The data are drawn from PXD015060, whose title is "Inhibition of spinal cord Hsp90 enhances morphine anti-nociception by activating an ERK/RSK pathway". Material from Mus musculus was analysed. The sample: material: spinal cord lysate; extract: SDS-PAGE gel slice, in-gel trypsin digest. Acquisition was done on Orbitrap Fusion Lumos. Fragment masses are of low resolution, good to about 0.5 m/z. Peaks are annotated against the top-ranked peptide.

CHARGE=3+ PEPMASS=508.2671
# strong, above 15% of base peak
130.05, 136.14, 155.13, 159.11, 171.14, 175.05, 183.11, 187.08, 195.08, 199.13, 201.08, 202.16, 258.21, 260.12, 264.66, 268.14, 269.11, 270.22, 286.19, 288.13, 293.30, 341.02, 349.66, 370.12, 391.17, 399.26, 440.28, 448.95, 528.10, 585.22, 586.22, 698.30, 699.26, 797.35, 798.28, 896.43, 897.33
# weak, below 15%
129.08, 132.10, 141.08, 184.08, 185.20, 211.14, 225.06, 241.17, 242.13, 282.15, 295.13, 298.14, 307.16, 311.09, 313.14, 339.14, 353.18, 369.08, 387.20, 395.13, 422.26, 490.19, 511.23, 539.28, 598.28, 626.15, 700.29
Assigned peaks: nothing assigned
Putative peptide: unknown